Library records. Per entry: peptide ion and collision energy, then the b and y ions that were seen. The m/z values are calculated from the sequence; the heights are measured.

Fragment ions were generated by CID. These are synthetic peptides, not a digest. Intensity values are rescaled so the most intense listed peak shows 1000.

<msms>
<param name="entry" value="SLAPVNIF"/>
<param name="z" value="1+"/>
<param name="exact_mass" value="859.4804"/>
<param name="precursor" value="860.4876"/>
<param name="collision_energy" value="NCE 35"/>
<peak_list>
  <peak mz="468.282" int="30" assignment="b5"/>
  <peak mz="582.325" int="60" assignment="b6"/>
  <peak mz="589.334" int="1000" assignment="y5"/>
  <peak mz="660.372" int="320" assignment="y6"/>
  <peak mz="695.409" int="980" assignment="b7"/>
</peak_list>
</msms>

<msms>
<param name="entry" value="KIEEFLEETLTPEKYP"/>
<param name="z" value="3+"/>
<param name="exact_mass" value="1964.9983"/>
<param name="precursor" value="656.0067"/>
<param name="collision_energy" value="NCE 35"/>
<peak_list>
  <peak mz="279.134" int="20" assignment="y2"/>
  <peak mz="317.166" int="20" assignment="y5++"/>
  <peak mz="367.690" int="20" assignment="y6++"/>
  <peak mz="560.282" int="30" assignment="b9++"/>
  <peak mz="603.798" int="20" assignment="y10++"/>
  <peak mz="616.824" int="50" assignment="b10++"/>
  <peak mz="633.324" int="140" assignment="y5"/>
  <peak mz="647.340" int="80" assignment="b5"/>
  <peak mz="667.348" int="50" assignment="b11++"/>
  <peak mz="734.372" int="80" assignment="y6"/>
  <peak mz="760.424" int="10" assignment="b6"/>
  <peak mz="780.396" int="20" assignment="b13++"/>
  <peak mz="844.443" int="150" assignment="b14++"/>
  <peak mz="889.467" int="10" assignment="b7"/>
  <peak mz="919.459" int="20" assignment="y15++"/>
  <peak mz="925.975" int="1000" assignment="b15++"/>
  <peak mz="1333.689" int="20" assignment="b11"/>
</peak_list>
</msms>

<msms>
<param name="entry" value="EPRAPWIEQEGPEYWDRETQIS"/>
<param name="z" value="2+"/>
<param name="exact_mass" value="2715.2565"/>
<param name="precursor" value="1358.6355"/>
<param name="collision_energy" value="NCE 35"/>
<peak_list>
  <peak mz="733.384" int="1000" assignment="y6"/>
  <peak mz="850.457" int="83" assignment="b7"/>
  <peak mz="979.500" int="83" assignment="b8"/>
  <peak mz="1070.498" int="83" assignment="b17++"/>
  <peak mz="1107.558" int="167" assignment="b9"/>
  <peak mz="1185.543" int="83" assignment="b19++"/>
  <peak mz="1197.553" int="250" assignment="y9"/>
  <peak mz="1236.601" int="250" assignment="b10"/>
  <peak mz="1245.588" int="917" assignment="y20++"/>
  <peak mz="1306.114" int="167" assignment="b21++"/>
  <peak mz="1480.670" int="583" assignment="y12"/>
  <peak mz="1737.771" int="83" assignment="y14"/>
  <peak mz="1983.887" int="167" assignment="b16"/>
</peak_list>
</msms>

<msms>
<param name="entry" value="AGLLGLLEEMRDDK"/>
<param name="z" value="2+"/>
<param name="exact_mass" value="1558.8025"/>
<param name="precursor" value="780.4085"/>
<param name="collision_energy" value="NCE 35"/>
<peak_list>
  <peak mz="242.150" int="74" assignment="b3"/>
  <peak mz="262.140" int="221" assignment="y2"/>
  <peak mz="355.234" int="59" assignment="b4"/>
  <peak mz="377.167" int="88" assignment="y3"/>
  <peak mz="412.255" int="162" assignment="b5"/>
  <peak mz="518.242" int="118" assignment="y8++"/>
  <peak mz="525.340" int="309" assignment="b6"/>
  <peak mz="533.268" int="191" assignment="y4"/>
  <peak mz="574.784" int="29" assignment="y9++"/>
  <peak mz="592.329" int="44" assignment="b11++"/>
  <peak mz="603.295" int="397" assignment="y10++"/>
  <peak mz="638.424" int="191" assignment="b7"/>
  <peak mz="649.842" int="88" assignment="b12++"/>
  <peak mz="659.837" int="676" assignment="y11++"/>
  <peak mz="664.308" int="471" assignment="y5"/>
  <peak mz="707.356" int="118" assignment="b13++"/>
  <peak mz="716.379" int="515" assignment="y12++"/>
  <peak mz="744.890" int="250" assignment="y13++"/>
  <peak mz="767.466" int="118" assignment="b8"/>
  <peak mz="793.351" int="309" assignment="y6"/>
  <peak mz="896.509" int="118" assignment="b9"/>
  <peak mz="922.393" int="691" assignment="y7"/>
  <peak mz="1027.549" int="44" assignment="b10"/>
  <peak mz="1035.478" int="1000" assignment="y8"/>
  <peak mz="1148.562" int="191" assignment="y9"/>
  <peak mz="1183.650" int="177" assignment="b11"/>
  <peak mz="1205.583" int="559" assignment="y10"/>
  <peak mz="1298.677" int="647" assignment="b12"/>
  <peak mz="1318.667" int="132" assignment="y11"/>
  <peak mz="1413.704" int="338" assignment="b13"/>
  <peak mz="1431.751" int="103" assignment="y12"/>
</peak_list>
</msms>

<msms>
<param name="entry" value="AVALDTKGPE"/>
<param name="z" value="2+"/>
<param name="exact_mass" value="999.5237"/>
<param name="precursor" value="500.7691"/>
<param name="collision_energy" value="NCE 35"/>
<peak_list>
  <peak mz="148.060" int="60" assignment="y1"/>
  <peak mz="171.113" int="209" assignment="b2"/>
  <peak mz="242.150" int="299" assignment="b3"/>
  <peak mz="245.113" int="60" assignment="y2"/>
  <peak mz="302.135" int="90" assignment="y3"/>
  <peak mz="355.234" int="284" assignment="b4"/>
  <peak mz="380.198" int="30" assignment="y7++"/>
  <peak mz="415.716" int="328" assignment="y8++"/>
  <peak mz="427.243" int="119" assignment="b9++"/>
  <peak mz="430.230" int="90" assignment="y4"/>
  <peak mz="465.251" int="90" assignment="y9++"/>
  <peak mz="470.261" int="224" assignment="b5"/>
  <peak mz="531.277" int="179" assignment="y5"/>
  <peak mz="571.309" int="60" assignment="b6"/>
  <peak mz="646.304" int="716" assignment="y6"/>
  <peak mz="699.404" int="90" assignment="b7"/>
  <peak mz="756.425" int="60" assignment="b8"/>
  <peak mz="759.388" int="373" assignment="y7"/>
  <peak mz="830.425" int="1000" assignment="y8"/>
  <peak mz="853.478" int="30" assignment="b9"/>
</peak_list>
</msms>

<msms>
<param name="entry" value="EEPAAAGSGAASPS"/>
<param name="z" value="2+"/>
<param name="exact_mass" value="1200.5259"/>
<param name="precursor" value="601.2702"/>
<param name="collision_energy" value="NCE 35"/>
<peak_list>
  <peak mz="203.103" int="340" assignment="y2"/>
  <peak mz="259.092" int="70" assignment="b2"/>
  <peak mz="290.135" int="330" assignment="y3"/>
  <peak mz="356.145" int="20" assignment="b3"/>
  <peak mz="361.172" int="60" assignment="y4"/>
  <peak mz="427.182" int="110" assignment="b4"/>
  <peak mz="432.209" int="60" assignment="y5"/>
  <peak mz="489.230" int="230" assignment="y6"/>
  <peak mz="498.219" int="660" assignment="b5"/>
  <peak mz="569.257" int="1000" assignment="b6"/>
  <peak mz="576.262" int="170" assignment="y7"/>
  <peak mz="626.278" int="110" assignment="b7"/>
  <peak mz="633.284" int="870" assignment="y8"/>
  <peak mz="704.321" int="790" assignment="y9"/>
  <peak mz="713.310" int="240" assignment="b8"/>
  <peak mz="770.332" int="110" assignment="b9"/>
  <peak mz="775.358" int="260" assignment="y10"/>
  <peak mz="841.369" int="140" assignment="b10"/>
  <peak mz="912.406" int="710" assignment="b11"/>
  <peak mz="943.448" int="60" assignment="y12"/>
  <peak mz="999.438" int="760" assignment="b12"/>
</peak_list>
</msms>

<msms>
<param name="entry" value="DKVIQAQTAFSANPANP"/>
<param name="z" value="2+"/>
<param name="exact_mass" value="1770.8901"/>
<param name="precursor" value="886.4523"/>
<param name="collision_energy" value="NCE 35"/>
<peak_list>
  <peak mz="343.198" int="10" assignment="b3"/>
  <peak mz="398.203" int="70" assignment="y4"/>
  <peak mz="456.282" int="40" assignment="b4"/>
  <peak mz="512.246" int="40" assignment="y5"/>
  <peak mz="584.340" int="30" assignment="b5"/>
  <peak mz="655.377" int="30" assignment="b6"/>
  <peak mz="670.315" int="100" assignment="y7"/>
  <peak mz="771.899" int="160" assignment="b15++"/>
  <peak mz="783.436" int="60" assignment="b7"/>
  <peak mz="817.384" int="100" assignment="y8"/>
  <peak mz="828.939" int="1000" assignment="y16++"/>
  <peak mz="955.521" int="100" assignment="b9"/>
  <peak mz="989.469" int="40" assignment="y10"/>
  <peak mz="1102.589" int="160" assignment="b10"/>
  <peak mz="1117.527" int="10" assignment="y11"/>
  <peak mz="1188.564" int="20" assignment="y12"/>
  <peak mz="1189.621" int="30" assignment="b11"/>
  <peak mz="1260.658" int="70" assignment="b12"/>
  <peak mz="1316.623" int="30" assignment="y13"/>
  <peak mz="1374.701" int="100" assignment="b13"/>
  <peak mz="1542.791" int="40" assignment="b15"/>
</peak_list>
</msms>

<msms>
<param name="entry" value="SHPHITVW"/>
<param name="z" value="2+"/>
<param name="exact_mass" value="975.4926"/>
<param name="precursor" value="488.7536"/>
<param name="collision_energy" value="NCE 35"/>
<peak_list>
  <peak mz="205.097" int="717" assignment="y1"/>
  <peak mz="225.098" int="67" assignment="b2"/>
  <peak mz="230.109" int="17" assignment="b4++"/>
  <peak mz="286.651" int="67" assignment="b5++"/>
  <peak mz="304.166" int="267" assignment="y2"/>
  <peak mz="328.182" int="1000" assignment="y5++"/>
  <peak mz="337.174" int="400" assignment="b6++"/>
  <peak mz="386.709" int="567" assignment="b7++"/>
  <peak mz="405.213" int="67" assignment="y3"/>
  <peak mz="445.238" int="33" assignment="y7++"/>
  <peak mz="459.210" int="133" assignment="b4"/>
  <peak mz="518.297" int="33" assignment="y4"/>
  <peak mz="572.294" int="217" assignment="b5"/>
  <peak mz="655.356" int="283" assignment="y5"/>
  <peak mz="673.342" int="117" assignment="b6"/>
  <peak mz="752.409" int="67" assignment="y6"/>
  <peak mz="772.410" int="950" assignment="b7"/>
</peak_list>
</msms>